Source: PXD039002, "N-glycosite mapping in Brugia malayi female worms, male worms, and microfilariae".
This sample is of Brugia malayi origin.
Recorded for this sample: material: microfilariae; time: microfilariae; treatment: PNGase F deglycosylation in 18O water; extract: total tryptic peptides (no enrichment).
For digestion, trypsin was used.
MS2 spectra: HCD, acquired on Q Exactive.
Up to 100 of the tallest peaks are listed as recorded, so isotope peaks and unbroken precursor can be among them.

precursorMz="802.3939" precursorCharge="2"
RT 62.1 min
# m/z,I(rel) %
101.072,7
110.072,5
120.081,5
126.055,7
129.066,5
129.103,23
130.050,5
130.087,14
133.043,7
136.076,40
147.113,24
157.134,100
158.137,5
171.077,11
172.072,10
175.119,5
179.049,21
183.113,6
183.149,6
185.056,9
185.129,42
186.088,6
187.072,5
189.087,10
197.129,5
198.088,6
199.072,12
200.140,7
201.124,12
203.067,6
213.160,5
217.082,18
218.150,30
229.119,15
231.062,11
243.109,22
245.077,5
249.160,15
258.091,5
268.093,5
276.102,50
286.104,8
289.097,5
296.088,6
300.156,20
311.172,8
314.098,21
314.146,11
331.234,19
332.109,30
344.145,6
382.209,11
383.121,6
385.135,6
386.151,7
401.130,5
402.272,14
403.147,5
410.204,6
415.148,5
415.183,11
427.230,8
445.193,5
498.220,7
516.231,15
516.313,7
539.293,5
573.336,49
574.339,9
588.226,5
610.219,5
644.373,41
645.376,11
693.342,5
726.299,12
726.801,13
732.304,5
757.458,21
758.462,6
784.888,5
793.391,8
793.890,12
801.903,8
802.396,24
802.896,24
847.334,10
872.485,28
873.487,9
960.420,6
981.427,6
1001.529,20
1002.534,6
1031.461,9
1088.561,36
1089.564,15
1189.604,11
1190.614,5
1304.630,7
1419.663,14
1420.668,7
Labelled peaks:
m/z 147.113: y_1 +K
m/z 218.150: y_2 +A
m/z 331.234: y_3 +L
m/z 402.272: y_4 +A
m/z 516.313: y_5 +N
m/z 573.336: y_6 +G
m/z 644.373: y_7 +A
m/z 757.458: y_8 +L
m/z 872.485: y_9 +D
m/z 1001.529: y_10 +E
m/z 1088.561: y_11 +S
m/z 1189.604: y_12 +T
m/z 1304.630: y_13 +D
m/z 1419.663: y_14 +D
m/z 185.129: b_2 +AL
m/z 300.156: b_3 +D
m/z 415.183: b_4 +D
m/z 516.231: b_5 +T
m/z 732.304: b_7 +SE
m/z 847.334: b_8 +D
m/z 960.420: b_9 +L
m/z 1031.461: b_10 +A
m/z 129.103: y_1-H2O
m/z 130.087: y_1-NH3
m/z 200.140: y_2-H2O
m/z 201.124: y_2-NH3
m/z 498.220: b_5-H2O
m/z 157.134: a_2
m/z 793.391: precursor-H2O++
m/z 802.396: precursor++
m/z 101.072: internal-AG-CO
m/z 129.066: internal-AG
m/z 171.077: internal-TS-H2O
m/z 172.072: internal-GN
m/z 186.088: internal-NA
m/z 189.087: internal-TS
m/z 199.072: internal-DT-H2O
m/z 203.067: internal-DD-CO
m/z 217.082: internal-DT
m/z 229.119: internal-LD
m/z 231.062: internal-DD
m/z 243.109: internal-AGN
m/z 245.077: internal-ED
m/z 314.098: internal-DDT-H2O
m/z 314.146: internal-AGNA
m/z 332.109: internal-DDT
m/z 344.145: internal-LDD
m/z 445.193: internal-LDDT
m/z 158.137: a_2 iso1
m/z 574.339: y_6 iso1
m/z 645.376: y_7 iso1
m/z 758.462: y_8 iso1
m/z 793.890: precursor-H2O++ iso1
m/z 802.896: precursor++ iso1
m/z 873.487: y_9 iso1
m/z 1002.534: y_10 iso1
m/z 1089.564: y_11 iso1
m/z 1190.614: y_12 iso1
m/z 1420.668: y_14 iso1
Possible peptides:
1) ALDDTSEDLAGNALAK [0.99]
Modifications: none
Error: -0.3 ppm
Explained intensity: 73%
Backbone bonds with an ion: 14 of 15
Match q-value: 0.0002
Protein: BMA-EEF-1B.2, isoform b (bma-eef-1b.1.1, A0A0H5S200)
Stretches of unproven order: A1-L2